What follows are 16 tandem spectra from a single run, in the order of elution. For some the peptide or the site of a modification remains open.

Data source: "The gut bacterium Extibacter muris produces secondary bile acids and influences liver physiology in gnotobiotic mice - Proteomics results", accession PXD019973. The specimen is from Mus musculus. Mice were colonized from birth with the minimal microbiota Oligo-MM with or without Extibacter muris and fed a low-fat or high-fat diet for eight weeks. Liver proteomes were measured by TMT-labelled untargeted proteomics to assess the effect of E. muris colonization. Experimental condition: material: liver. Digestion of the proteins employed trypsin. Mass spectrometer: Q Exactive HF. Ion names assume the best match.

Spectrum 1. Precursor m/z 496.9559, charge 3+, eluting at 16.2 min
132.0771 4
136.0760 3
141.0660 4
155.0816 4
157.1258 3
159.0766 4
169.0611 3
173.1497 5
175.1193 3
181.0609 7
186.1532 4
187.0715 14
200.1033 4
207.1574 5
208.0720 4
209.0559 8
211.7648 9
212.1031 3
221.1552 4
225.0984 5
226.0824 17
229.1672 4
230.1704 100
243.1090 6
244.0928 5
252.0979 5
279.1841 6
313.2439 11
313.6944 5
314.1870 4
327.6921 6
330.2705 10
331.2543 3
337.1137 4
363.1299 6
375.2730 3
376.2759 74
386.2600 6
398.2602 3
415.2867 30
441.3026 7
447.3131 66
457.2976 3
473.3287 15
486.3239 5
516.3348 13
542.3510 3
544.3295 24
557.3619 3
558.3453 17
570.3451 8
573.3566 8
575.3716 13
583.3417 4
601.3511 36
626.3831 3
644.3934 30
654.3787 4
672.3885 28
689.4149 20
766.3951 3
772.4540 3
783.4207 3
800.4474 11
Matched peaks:
- y1 +K(+229.16), 376.2759
- y2 +A, 447.3131
- y3 +Q, 575.3716
- y4 +N, 689.4149
- b2 +K(+229.16)G, 415.2867
- b3 +E, 544.3295
- b4 +G, 601.3511
- b5 +A, 672.3885
- b6 +Q, 800.4474
- y3-H2O, 557.3619
- y3-NH3, 558.3453
- b2-NH3, 398.2602
- b4-H2O, 583.3417
- b5-H2O, 654.3787
- b5-H2O^2+, 327.6921
- b6-NH3, 783.4207
- a1, 330.2705
- a3, 516.3348
- a4, 573.3566
- a5, 644.3934
- a6, 772.4540
- int(GE-CO), 159.0766
- int(GE-H2O), 169.0611
- int(GE), 187.0715
- int(AQ), 200.1033
- int(GEG-H2O), 226.0824
- int(QN), 243.1090
- int(GEG), 244.0928
- whole tag, 230.1704
Best candidate: K(+229.16)GEGAQNQAK(+229.16)
Conf.: 0.95
Other possibilities: (+229.16)-KGEGAQNQAK(+229.16) (0.05)
The fragments leave the site open.
Calculated monoisotopic mass: 1487.8462 Da
Cleavages seen: 8 of 9
Source protein: Ribosome-binding protein 1 (Rrbp1, Q99PL5)

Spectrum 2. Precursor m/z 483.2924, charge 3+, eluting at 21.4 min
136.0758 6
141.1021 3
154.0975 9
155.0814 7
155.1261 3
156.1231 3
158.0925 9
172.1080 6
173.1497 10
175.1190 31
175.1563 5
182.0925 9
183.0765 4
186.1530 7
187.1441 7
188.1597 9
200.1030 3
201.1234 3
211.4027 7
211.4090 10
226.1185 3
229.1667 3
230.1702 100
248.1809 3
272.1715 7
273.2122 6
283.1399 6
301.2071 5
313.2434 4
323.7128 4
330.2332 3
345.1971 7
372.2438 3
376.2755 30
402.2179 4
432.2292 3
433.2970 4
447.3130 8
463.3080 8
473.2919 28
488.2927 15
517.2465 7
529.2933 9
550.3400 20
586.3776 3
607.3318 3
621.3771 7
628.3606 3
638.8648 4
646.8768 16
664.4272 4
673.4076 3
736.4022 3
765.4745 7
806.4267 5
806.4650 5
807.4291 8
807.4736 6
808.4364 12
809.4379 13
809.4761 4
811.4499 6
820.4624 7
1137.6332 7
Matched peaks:
- y1 +R, 175.1190
- y3^2+ +NK(+229.16), 323.7128
- y6^2+ +ISE, 488.2927
- b2 +K(+229.16)D, 473.2919
- b3 +I, 586.3776
- b4 +S, 673.4076
- y1-NH3, 158.0925
- whole tag, 230.1702
Best candidate: K(+229.16)DISENK(+229.16)R
Conf.: 0.55

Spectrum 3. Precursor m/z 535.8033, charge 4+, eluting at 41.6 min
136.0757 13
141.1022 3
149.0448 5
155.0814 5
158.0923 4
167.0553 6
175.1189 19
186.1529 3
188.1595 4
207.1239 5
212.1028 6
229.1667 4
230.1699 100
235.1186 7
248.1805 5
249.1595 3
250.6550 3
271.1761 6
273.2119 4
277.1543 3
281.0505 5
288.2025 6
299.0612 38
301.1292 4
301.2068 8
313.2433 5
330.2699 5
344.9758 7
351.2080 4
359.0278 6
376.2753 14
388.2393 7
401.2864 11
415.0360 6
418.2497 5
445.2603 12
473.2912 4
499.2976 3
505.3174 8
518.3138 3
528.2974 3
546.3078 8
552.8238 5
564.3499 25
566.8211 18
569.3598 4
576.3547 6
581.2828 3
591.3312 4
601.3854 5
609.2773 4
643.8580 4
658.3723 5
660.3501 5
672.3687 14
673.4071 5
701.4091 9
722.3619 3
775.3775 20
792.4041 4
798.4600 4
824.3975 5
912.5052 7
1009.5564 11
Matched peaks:
- y1 +K(+229.16), 376.2753
- y2 +E, 505.3174
- y3 +A, 576.3547
- y4 +P, 673.4071
- b2 +(+229.16)-ST, 418.2497
- b5 +YQD, 824.3975
- b6^2+ +K(+229.16), 591.3312
- immonium Y, 136.0757
- whole tag, 230.1699
Best candidate: (+229.16)-STYQDK(+229.16)PSTPAEK(+229.16) at M+1
Conf.: 0.85
Calculated monoisotopic mass: 2138.1828 Da
Cleavages seen: 7 of 12
Source protein: Calpastatin (Cast, P51125)

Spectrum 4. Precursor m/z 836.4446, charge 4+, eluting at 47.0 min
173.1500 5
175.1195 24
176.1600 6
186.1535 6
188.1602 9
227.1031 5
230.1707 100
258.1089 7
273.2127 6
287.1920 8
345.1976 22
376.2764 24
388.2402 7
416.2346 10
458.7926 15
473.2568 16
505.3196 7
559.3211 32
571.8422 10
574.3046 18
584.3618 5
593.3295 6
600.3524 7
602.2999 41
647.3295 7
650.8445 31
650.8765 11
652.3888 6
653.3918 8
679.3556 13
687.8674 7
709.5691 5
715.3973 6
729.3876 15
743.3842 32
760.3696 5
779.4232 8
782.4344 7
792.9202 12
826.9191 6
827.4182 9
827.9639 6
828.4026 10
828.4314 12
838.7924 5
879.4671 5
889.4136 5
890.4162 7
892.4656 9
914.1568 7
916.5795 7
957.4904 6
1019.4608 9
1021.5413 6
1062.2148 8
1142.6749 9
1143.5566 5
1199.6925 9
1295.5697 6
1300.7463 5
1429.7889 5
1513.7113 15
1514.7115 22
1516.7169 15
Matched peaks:
- y1 +R, 175.1195
- y5, 559.3211
- y6 +K(+229.16), 916.5795
- y6^2+, 458.7926
- y8 +PE, 1142.6749
- y8^2+, 571.8422
- y9 +G, 1199.6925
- y9^2+, 600.3524
- y10 +T, 1300.7463
- y10^2+, 650.8765
- y11 +E, 1429.7889
- y11^2+, 715.3973
- y14^2+ +AQE, 879.4671
- y17^2+ +GQV, 1021.5413
- y19^3+ +K(+229.16)D, 838.7924
- y21^3+ +PE, 914.1568
- b1 +(+229.16)-D, 345.1976
- b2 +Q, 473.2568
- b3 +E, 602.2999
- b5 +PE, 828.4026
- b6^2+ +K(+229.16), 593.3295
- b7^2+ +D, 650.8445
- b8^2+ +G, 679.3556
- b9^2+ +Q, 743.3842
- b10^2+ +V, 792.9202
- b11^2+ +A, 828.4314
- b12^2+ +Q, 892.4656
- a3, 574.3046
- int(EP), 227.1031
- int(QE), 258.1089
- int(PEK(+229.16)), 584.3618
- whole tag, 230.1707
Best candidate: (+229.16)-DQEPEK(+229.16)DGQVAQEETGPEK(+229.16)PSVTR at M+1
Conf.: 0.99
Calculated monoisotopic mass: 3340.7355 Da
Cleavages seen: 18 of 23
Source protein: Cell death regulator Aven (Aven, Q9D9K3)

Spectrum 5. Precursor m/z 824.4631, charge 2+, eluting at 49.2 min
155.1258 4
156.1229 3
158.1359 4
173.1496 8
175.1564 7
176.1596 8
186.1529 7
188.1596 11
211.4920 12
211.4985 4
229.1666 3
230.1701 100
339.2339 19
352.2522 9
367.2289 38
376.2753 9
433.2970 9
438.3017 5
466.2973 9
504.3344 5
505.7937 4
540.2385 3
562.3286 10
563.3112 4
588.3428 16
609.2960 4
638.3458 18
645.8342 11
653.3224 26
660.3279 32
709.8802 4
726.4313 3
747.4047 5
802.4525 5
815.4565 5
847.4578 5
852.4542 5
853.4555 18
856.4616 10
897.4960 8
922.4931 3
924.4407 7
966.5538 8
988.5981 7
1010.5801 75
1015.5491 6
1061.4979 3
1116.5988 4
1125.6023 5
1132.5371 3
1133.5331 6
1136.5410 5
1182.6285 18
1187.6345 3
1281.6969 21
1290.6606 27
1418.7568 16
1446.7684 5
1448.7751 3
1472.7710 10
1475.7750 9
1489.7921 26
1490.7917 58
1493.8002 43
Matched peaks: no assignments
Best candidate: none found

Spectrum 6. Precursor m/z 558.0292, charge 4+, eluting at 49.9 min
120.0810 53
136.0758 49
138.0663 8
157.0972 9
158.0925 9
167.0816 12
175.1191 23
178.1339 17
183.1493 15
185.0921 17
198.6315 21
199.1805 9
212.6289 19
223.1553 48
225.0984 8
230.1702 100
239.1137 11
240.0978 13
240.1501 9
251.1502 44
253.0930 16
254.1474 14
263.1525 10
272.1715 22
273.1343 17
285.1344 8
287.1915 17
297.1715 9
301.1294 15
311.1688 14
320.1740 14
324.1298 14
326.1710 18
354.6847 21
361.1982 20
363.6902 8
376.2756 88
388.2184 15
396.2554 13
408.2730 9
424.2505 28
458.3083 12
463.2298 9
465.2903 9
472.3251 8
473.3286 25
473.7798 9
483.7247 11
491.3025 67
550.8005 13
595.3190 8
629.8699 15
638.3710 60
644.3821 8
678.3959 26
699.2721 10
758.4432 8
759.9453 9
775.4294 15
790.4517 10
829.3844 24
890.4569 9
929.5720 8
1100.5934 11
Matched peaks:
- y1 +K(+229.16), 376.2756
- y2 +D, 491.3025
- y3 +F, 638.3710
- y4 +H, 775.4294
- y4^2+, 388.2184
- y5 +D, 890.4569
- y7 +PL, 1100.5934
- y7^2+, 550.8005
- b2 +HL, 251.1502
- b7, 829.3844
- b8^2+ +H, 483.7247
- b3-H2O, 361.1982
- b4-NH3, 463.2298
- a2, 223.1553
- int(DH-CO), 225.0984
- int(DH), 253.0930
- int(HY-CO), 273.1343
- int(HF), 285.1344
- int(HY), 301.1294
- int(GEH), 324.1298
- int(PLD), 326.1710
- immonium F, 120.0810
- immonium Y, 136.0758
- whole tag, 230.1702
Best candidate: HLQTYGEHYPLDHFDK(+229.16)
Conf.: 0.99
Calculated monoisotopic mass: 2228.0854 Da
Cleavages seen: 9 of 15
Source protein: 2-oxoisovalerate dehydrogenase subunit alpha (Bckdha, Q3U3J1)

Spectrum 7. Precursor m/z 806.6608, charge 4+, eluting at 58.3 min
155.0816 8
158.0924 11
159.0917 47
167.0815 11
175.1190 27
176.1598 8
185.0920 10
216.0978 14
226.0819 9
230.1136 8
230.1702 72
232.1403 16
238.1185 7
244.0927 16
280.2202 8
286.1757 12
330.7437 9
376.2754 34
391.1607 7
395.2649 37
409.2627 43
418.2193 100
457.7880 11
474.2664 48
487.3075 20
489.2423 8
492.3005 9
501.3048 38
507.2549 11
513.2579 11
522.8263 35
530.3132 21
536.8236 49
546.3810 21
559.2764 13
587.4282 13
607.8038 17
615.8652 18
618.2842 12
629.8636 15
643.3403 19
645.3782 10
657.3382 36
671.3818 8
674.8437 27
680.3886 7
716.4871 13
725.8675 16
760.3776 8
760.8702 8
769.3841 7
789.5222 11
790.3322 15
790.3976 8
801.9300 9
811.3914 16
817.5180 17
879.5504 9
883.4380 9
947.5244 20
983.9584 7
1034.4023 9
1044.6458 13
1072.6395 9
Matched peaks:
- y1 +R, 175.1190
- y2 +G, 232.1403
- y3 +W, 418.2193
- y6 +GK(+229.16)D, 947.5244
- y6^2+, 474.2664
- y10^2+, 674.8437
- y12^2+ +GD, 760.8702
- y13^2+ +T, 811.3914
- b1 +(+229.16)-K(+229.16), 587.4282
- b3 +TE, 817.5180
- b3^2+, 409.2627
- b4^2+ +P, 457.7880
- b5^2+ +S, 501.3048
- b6 +A, 1072.6395
- b6^2+, 536.8236
- b7^2+ +W, 629.8636
- b8^2+ +T, 680.3886
- b10^2+ +QD, 801.9300
- y1-NH3, 158.0924
- b5-H2O^2+, 492.3005
- b8-H2O^2+, 671.3818
- a3, 789.5222
- a6, 1044.6458
- int(PS-H2O), 167.0815
- int(PS), 185.0920
- int(TN), 216.0978
- int(TQ), 230.1136
- int(QD), 244.0927
- int(N(+0.98)GK(+229.16)), 530.3132
- immonium W, 159.0917
- whole tag, 230.1702
Best candidate: (+229.16)-K(+229.16)TEPSAWTQDTGDTNAN(+0.98)GK(+229.16)DWGR
Conf.: 0.98
Calculated monoisotopic mass: 3222.6150 Da
Cleavages seen: 14 of 22
Source protein: Protein LYRIC (Mtdh, Q80WJ7)

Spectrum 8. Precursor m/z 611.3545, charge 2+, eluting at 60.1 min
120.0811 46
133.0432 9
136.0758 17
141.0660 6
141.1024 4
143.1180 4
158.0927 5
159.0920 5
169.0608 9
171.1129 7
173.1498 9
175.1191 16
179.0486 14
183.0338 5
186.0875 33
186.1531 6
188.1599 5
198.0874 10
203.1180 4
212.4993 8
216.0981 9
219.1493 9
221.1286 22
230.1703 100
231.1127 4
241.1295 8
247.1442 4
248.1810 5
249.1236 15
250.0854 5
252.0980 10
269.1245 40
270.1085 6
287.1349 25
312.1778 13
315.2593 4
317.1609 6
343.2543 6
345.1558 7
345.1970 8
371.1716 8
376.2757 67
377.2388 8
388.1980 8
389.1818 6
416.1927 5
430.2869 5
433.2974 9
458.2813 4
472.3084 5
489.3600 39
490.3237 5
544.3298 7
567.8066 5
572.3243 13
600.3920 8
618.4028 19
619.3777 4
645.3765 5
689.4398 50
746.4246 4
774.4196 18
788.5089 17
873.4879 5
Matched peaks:
- y1 +K(+229.16), 376.2757
- y2 +L, 489.3600
- y3 +E, 618.4028
- y4 +A, 689.4398
- y5 +V, 788.5089
- b2 +AN, 186.0875
- b3 +T, 287.1349
- y3-H2O, 600.3920
- b2-NH3, 169.0608
- b3-H2O, 269.1245
- b3-NH3, 270.1085
- b4-H2O, 416.1927
- a2, 158.0927
- int(VA-CO), 143.1180
- int(VA), 171.1129
- int(NT-H2O), 198.0874
- int(NT), 216.0981
- int(FV-CO), 219.1493
- int(TF-CO), 221.1286
- int(TF-H2O), 231.1127
- int(FV), 247.1442
- int(TF), 249.1236
- immonium F, 120.0811
- whole tag, 230.1703
Best candidate: ANTFVAELK(+229.16)
Conf.: 0.99
Calculated monoisotopic mass: 1220.6968 Da
Cleavages seen: 7 of 8
Source protein: Malate dehydrogenase, mitochondrial (Mdh2, P08249)

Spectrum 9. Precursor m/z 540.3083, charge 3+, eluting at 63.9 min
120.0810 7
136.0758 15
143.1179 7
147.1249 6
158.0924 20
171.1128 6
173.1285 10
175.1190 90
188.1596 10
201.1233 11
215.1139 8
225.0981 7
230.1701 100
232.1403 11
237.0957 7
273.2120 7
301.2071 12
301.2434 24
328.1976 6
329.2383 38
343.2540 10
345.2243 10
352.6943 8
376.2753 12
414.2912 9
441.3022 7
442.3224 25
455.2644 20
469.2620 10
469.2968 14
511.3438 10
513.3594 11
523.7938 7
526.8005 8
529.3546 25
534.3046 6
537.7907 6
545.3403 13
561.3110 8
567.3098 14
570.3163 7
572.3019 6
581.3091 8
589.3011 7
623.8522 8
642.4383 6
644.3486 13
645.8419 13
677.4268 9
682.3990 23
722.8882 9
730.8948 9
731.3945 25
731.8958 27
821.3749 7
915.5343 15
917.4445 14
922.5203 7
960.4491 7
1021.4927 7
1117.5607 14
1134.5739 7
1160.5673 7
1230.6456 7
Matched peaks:
- y1 +R, 175.1190
- y2 +G, 232.1403
- y3 +I, 345.2243
- y5 +SI, 545.3403
- y6 +H, 682.3990
- y11^2+, 589.3011
- y12^2+ +I, 645.8419
- b1 +(+229.16)-V, 329.2383
- b2 +I, 442.3224
- b3 +S, 529.3546
- b4 +L, 642.4383
- b8^2+, 537.7907
- b9^2+ +S, 581.3091
- y1-NH3, 158.0924
- y2-NH3, 215.1139
- y3-NH3, 328.1976
- y9-NH3, 960.4491
- y11-NH3, 1160.5673
- b3-H2O, 511.3438
- b9-H2O^2+, 572.3019
- a1, 301.2434
- precursor-H2O^3+, 534.3046
- int(IG-CO), 143.1179
- int(IG), 171.1128
- int(IS-CO), 173.1285
- int(IS), 201.1233
- int(HS), 225.0981
- whole tag, 230.1701
Best candidate: (+229.16)-VISLSGEHSIIGR + a sodium ion in place of a proton (+21.982 Da) (site open)
Conf.: 0.90
Source protein: Superoxide dismutase [Cu-Zn] (Sod1, P08228)

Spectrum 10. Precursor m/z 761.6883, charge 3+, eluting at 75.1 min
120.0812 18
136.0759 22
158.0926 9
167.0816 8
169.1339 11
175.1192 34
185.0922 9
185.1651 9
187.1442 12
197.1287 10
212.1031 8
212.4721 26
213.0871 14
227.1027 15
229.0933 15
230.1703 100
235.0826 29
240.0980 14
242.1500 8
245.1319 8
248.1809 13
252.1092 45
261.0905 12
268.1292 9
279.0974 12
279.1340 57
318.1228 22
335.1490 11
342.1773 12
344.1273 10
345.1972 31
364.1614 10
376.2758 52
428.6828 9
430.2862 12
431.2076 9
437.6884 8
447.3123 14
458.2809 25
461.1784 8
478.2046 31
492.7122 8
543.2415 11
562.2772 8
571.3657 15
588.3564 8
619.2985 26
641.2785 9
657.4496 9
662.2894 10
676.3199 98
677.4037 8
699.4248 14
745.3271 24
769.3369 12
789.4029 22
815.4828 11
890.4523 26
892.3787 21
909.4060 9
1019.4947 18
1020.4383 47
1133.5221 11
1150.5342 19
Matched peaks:
- y1 +R, 175.1192
- y2 +C(+57.02), 335.1490
- y4 +NL, 562.2772
- y5 +G, 619.2985
- y6 +G, 676.3199
- y7 +L, 789.4029
- y8 +T, 890.4523
- y9 +E, 1019.4947
- y10 +M, 1150.5342
- b2 +NH, 252.1092
- b4 +PE, 478.2046
- b6 +PS, 662.2894
- b8 +TE, 892.3787
- b9 +Q, 1020.4383
- b10 +I, 1133.5221
- y1-NH3, 158.0926
- y2-NH3, 318.1228
- y3-NH3, 431.2076
- b2-NH3, 235.0826
- b4-NH3, 461.1784
- b7-H2O, 745.3271
- b8-H2O^2+, 437.6884
- b17-H2O^2+, 909.4060
- int(PS-H2O), 167.0816
- int(PS), 185.0922
- int(PE), 227.1027
- int(GGN), 229.0933
- int(QI), 242.1500
- int(IM), 245.1319
- int(ME), 261.0905
- int(LGGN), 342.1773
- int(HPE), 364.1614
- int(PSTEQ), 543.2415
- int(PEPSTE), 641.2785
Best candidate: NHPEPSTEQIMETLGGNLC(+57.02)R
Conf.: 0.99
Calculated monoisotopic mass: 2282.0420 Da
Cleavages seen: 14 of 19
Source protein: Aldehyde oxidase 3 (Aox3, G3X982)

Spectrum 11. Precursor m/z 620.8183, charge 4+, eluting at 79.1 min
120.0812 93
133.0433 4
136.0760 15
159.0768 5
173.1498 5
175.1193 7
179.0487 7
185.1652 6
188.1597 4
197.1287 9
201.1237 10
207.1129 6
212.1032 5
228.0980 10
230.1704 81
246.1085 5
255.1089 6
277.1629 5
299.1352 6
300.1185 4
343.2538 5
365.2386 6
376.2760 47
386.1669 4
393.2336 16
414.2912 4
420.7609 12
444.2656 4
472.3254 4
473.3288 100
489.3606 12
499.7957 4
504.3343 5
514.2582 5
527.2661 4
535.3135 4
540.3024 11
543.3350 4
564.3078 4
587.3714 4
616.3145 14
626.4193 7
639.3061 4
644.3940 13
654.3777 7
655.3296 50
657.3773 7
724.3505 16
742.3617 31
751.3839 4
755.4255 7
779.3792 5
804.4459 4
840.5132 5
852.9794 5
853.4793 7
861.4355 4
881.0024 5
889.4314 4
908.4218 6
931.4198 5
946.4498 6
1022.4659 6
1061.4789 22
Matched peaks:
- y1 +K(+229.16), 376.2760
- y2 +I, 489.3606
- y3 +H, 626.4193
- b4, 616.3145
- b5 +Y, 779.3792
- b6 +E, 908.4218
- b7 +N, 1022.4659
- a5, 751.3839
- immonium Y, 136.0760
- whole tag, 230.1704
Best candidate: (+229.16)-AEEGYENLLSPSDM(+15.99)AHIK(+229.16) at M+2
Conf.: 0.65
Other possibilities: (+229.16)-AEEGYEN(+0.98)LLSPSDM(+15.99)AHIK(+229.16) at M+1 (0.10); (+229.16)-AEEGYENLLSP(+15.99)SDMAHIK(+229.16) at M+2 (0.05)

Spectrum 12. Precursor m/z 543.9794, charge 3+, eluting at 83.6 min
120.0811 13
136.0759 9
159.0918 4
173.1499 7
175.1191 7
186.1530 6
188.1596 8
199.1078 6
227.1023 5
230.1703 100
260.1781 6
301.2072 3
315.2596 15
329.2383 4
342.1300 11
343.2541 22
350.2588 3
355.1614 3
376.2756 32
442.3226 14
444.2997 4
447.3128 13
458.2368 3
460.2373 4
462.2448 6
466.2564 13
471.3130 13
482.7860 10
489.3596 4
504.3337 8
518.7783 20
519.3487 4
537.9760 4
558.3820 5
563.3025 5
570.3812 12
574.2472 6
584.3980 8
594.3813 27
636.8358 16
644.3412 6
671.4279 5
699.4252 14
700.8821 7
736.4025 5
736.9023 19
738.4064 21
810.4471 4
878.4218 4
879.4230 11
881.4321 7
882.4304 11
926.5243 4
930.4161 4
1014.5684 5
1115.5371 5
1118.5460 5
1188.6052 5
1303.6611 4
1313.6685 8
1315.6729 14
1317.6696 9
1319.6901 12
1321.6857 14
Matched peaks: no assignments
Best candidate: unassigned

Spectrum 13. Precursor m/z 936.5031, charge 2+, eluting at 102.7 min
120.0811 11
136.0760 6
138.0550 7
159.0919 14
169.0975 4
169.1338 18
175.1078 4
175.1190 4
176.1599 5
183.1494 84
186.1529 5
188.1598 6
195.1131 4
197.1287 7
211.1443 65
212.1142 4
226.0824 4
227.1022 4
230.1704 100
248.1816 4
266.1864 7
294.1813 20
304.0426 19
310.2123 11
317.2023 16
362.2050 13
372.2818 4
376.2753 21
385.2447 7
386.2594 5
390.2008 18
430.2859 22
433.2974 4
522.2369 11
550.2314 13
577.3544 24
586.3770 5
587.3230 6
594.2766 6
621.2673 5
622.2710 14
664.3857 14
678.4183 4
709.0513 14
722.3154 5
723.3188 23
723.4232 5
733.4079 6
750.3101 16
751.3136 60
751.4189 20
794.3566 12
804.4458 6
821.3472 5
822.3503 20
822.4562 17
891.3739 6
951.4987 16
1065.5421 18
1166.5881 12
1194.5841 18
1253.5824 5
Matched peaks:
- y2 +VG, 175.1078
- y4 +PL, 385.2447
- y7 +PPV, 678.4183
- b1 +(+229.16)-S, 317.2023
- b2 +L, 430.2859
- b3 +F, 577.3544
- b4 +S, 664.3857
- b5 +S, 751.4189
- b6 +A, 822.4562
- b7 +E, 951.4987
- b8 +N, 1065.5421
- b9 +E, 1194.5841
- b5-H2O, 733.4079
- b6-H2O, 804.4458
- a5, 723.4232
- a9, 1166.5881
- int(PPV), 294.1813
- int(VPL), 310.2123
- immonium F, 120.0811
- whole tag, 230.1704
Best candidate: (+229.16)-SLFSSAENEPPVPLVG
Conf.: 0.99
Calculated monoisotopic mass: 1870.9879 Da
Cleavages seen: 11 of 15
Source protein: Carbonic anhydrase 3 (Ca3, P16015)

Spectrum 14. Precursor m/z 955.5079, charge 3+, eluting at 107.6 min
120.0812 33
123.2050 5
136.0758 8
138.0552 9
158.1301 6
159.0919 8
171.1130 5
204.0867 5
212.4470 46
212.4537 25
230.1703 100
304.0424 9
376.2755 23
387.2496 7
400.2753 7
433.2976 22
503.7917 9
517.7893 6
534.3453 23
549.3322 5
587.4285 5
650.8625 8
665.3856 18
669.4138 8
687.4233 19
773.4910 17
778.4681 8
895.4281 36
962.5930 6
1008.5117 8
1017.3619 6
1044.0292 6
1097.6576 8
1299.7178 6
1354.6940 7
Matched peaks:
- y1 +K(+229.16), 376.2755
- y2 +G, 433.2976
- y3 +T, 534.3453
- y4 +M, 665.3856
- y5 +L, 778.4681
- y7 +LA, 962.5930
- y10 +SD(+21.98)L, 1299.7178
- b1 +(+229.16)-K(+229.16), 587.4285
- b3 +AD, 773.4910
- b3^2+, 387.2496
- b5^2+ +C(+57.02)T, 517.7893
- b12^2+, 895.4281
- b14^2+ +LL, 1008.5117
- b15^2+ +A, 1044.0292
- whole tag, 230.1703
Best candidate: (+229.16)-K(+229.16)ADC(+57.02)TITMADSDLLALMTGK(+229.16) and a sodium ion in place of a proton (+21.982 Da), position not fixed by the fragments
Conf.: 0.90
Source protein: Sterol carrier protein 2 (Scp2, P32020)

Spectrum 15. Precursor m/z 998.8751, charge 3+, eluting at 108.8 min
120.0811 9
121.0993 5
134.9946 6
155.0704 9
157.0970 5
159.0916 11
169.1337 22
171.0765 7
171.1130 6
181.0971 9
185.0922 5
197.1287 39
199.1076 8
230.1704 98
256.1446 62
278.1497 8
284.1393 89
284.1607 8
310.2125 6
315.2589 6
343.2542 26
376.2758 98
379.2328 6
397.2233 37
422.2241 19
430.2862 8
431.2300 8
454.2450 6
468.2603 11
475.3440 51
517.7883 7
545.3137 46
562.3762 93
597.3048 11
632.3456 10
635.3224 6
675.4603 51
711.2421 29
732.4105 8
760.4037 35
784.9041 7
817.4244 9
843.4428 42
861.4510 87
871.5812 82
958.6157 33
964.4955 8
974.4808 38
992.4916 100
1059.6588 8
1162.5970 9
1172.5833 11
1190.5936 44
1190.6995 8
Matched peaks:
- y1 +K(+229.16), 376.2758
- y2 +V, 475.3440
- y3 +S, 562.3762
- y4 +I, 675.4603
- y6 +PV, 871.5812
- y7 +S, 958.6157
- y8 +T, 1059.6588
- b1 +(+229.16)-L, 343.2542
- b2 +S, 430.2862
- b3 +D, 545.3137
- b4 +S, 632.3456
- b5 +Q, 760.4037
- b6 +T, 861.4510
- b7 +M, 992.4916
- b9 +PT, 1190.5936
- b6-H2O, 843.4428
- b7-H2O, 974.4808
- b9-H2O, 1172.5833
- a1, 315.2589
- a5, 732.4105
- a7, 964.4955
- a9, 1162.5970
- int(SP-CO), 157.0970
- int(PV-CO), 169.1337
- int(PT-CO), 171.1130
- int(PT-H2O), 181.0971
- int(SP), 185.0922
- int(PV), 197.1287
- int(PT), 199.1076
- int(PW-CO), 256.1446
- int(PW), 284.1393
- int(SPV), 284.1607
- int(PVI), 310.2125
- int(PWL), 397.2233
- int(PWLA), 468.2603
- int(PWLAE), 597.3048
- immonium W, 159.0916
- whole tag, 230.1704
Best candidate: (+229.16)-LSDSQTMPTPWLAEM(+15.99)TSPVISVK(+229.16) at M+2
Conf.: 0.55
Other possibilities: (+229.16)-LSDSQTMPTP(+15.99)WLAEMTSPVISVK(+229.16) at M+2 (0.35)
The fragments leave the site open.
Source protein: Coxsackievirus and adenovirus receptor homolog (Cxadr, P97792)

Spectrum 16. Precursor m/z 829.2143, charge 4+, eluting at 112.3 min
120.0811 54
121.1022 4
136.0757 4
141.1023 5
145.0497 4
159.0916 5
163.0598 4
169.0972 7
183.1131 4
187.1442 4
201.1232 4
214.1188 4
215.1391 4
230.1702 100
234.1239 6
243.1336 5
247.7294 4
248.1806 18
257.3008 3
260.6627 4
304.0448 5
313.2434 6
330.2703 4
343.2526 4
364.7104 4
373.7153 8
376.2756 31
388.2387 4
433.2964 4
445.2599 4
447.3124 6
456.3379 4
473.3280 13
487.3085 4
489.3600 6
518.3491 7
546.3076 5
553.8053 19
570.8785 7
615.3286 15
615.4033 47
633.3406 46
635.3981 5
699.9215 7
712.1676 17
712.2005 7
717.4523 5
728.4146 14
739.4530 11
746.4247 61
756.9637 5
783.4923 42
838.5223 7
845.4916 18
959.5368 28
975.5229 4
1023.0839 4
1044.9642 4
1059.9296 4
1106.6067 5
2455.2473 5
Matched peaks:
- y1 +K(+229.16), 376.2756
- y2 +A, 447.3124
- y3 +A, 518.3491
- y4 +P, 615.4033
- y6 +PA, 783.4923
- y7^2+ +K(+229.16), 570.8785
- y8^2+ +E, 635.3981
- y9^2+ +E, 699.9215
- b2 +(+229.16)-SA, 388.2387
- b3 +G, 445.2599
- b4 +T, 546.3076
- b5 +S, 633.3406
- b6 +L, 746.4247
- b7 +V, 845.4916
- b8 +N, 959.5368
- b9 +F, 1106.6067
- b5-H2O, 615.3286
- b6-H2O, 728.4146
- int(PA-CO), 141.1023
- int(PA), 169.0972
- int(SL-H2O), 183.1131
- int(SL), 201.1232
- int(VN), 214.1188
- int(LE-CO), 215.1391
- int(LE), 243.1336
- int(EK(+229.16)), 487.3085
- immonium F, 120.0811
- whole tag, 230.1702
Best candidate: (+229.16)-SAGTSLVNFFSSLM(+15.99)NLEEK(+229.16)PAPAAK(+229.16) at M+1
Conf.: 0.85
Calculated monoisotopic mass: 3311.8044 Da
Cleavages seen: 16 of 24
Source protein: Apolipoprotein A-II (Apoa2, P09813)